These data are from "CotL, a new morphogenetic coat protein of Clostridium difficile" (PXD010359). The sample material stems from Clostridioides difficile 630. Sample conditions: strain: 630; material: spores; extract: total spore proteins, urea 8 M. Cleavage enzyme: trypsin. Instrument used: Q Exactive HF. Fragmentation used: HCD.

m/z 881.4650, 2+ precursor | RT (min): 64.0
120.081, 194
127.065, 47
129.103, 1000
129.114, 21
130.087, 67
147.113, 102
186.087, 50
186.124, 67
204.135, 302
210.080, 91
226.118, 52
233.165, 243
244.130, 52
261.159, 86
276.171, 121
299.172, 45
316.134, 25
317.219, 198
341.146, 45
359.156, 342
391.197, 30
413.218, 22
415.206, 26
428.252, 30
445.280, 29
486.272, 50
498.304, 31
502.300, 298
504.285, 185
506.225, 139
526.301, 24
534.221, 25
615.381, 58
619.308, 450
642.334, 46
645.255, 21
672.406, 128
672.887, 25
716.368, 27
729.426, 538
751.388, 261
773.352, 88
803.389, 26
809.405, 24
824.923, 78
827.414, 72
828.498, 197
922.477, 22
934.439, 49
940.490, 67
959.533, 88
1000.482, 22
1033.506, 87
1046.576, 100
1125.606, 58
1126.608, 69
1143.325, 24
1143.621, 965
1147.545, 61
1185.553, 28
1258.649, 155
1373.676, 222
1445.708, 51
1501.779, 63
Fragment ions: 147.113 y1, 204.135 y2, 317.219 y3, 445.280 y4, 502.300 y5, 615.381 y6, 672.406 y7, 729.426 y8, 828.498 y9, 959.533 y10, 1046.576 y11, 1143.621 y12, 1258.649 y13, 1373.676 y14, 1501.779 y15, 751.388 y15++, 824.923 y16++, 261.159 b2, 504.285 b4, 619.308 b5, 716.368 b6, 803.389 b7, 934.439 b8, 1033.506 b9, 1147.545 b11, 1445.708 b14, 129.103 y1-H2O, 130.087 y1-NH3, 186.124 y2-H2O, 428.252 y4-NH3, 1125.606 y12-H2O, 1126.608 y12-NH3, 486.272 b4-H2O, 233.165 a2, 186.087 internal GQ, 244.130 internal KD, 276.171 internal FK, 299.172 internal IGQ, 316.134 internal PSM, 359.156 internal KDD, 391.197 internal FKD, 506.225 internal FKDD, 120.081 immonium F
Ranked matches:
  LFKDDPSMVGGIGQIGK | 0.99
Elemental formula: C78H128N20O24S; Monoisotopic mass: 1760.9131 Da; Intensity explained: 90%; From protein: Acetyl-coenzyme A carboxylase carboxyl transferase subunit alpha (accA, Q187P7); Residues: 88-104; Neutral mass: 1760.915 Da; Residues whose order the peaks leave open: none